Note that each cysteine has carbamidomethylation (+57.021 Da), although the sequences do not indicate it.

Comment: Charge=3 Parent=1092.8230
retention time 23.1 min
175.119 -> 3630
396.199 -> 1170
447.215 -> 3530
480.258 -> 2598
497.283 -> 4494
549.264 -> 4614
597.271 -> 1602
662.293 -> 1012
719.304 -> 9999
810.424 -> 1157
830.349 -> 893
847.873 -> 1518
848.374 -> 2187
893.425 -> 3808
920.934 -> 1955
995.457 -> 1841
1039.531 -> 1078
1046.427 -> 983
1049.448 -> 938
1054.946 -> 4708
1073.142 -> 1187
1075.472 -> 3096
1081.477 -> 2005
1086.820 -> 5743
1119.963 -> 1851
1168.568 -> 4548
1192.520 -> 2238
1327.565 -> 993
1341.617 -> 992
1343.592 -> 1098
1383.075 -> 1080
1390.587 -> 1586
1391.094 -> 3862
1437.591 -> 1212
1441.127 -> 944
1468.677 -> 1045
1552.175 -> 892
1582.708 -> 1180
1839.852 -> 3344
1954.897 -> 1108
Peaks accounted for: 175.119 [y1] | 396.199 [b3] | 447.215 [b7^2] | 480.258 [y4-NH3] | 497.283 [y4] | 597.271 [b10^2] | 662.293 [y12-NH3^2] | 719.304 [b12^2] | 810.424 [y7] | 847.873 [b14^2] | 848.374 [b14^2 iso1] | 893.425 [b7] | 1039.531 [y9] | 1046.427 [b18-NH3^2] | 1054.946 [b18^2] | 1086.820 [parent-H2O^3] | 1168.568 [y10] | 1192.520 [y21^2] | 1390.587 [b24^2] | 1391.094 [b24^2 iso1] | 1437.591 [b12] | 1441.127 [y25^2] | 1468.677 [y13] | 1582.708 [y14] | 1839.852 [y16] | 1954.897 [y17]
Top candidate: [Gln->pyro-Glu]-QRQPREDGNEEDKENQGDETQGQQPPQR (90%)
Modifications: cyclisation to pyroglutamate on the N-terminus
Molecular formula: C129H202N46O55
Matched intensity: 75%
Bonds covered: 12 of 27
Source protein: Y-box-binding protein 1 (YBX1, P67809)
Position in protein: 252-279
Species: Homo sapiens

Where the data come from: The biological material was derived from Homo sapiens. Sample details: clinical group: histologically normal; time: fetal; material: gut; extract: basic reversed-phase peptide fractionation; method: basic reversed-phase fractionation, LTQ Orbitrap Elite; fraction: 01. Protein cleavage by trypsin. The technique used to fragment the peptides was HCD.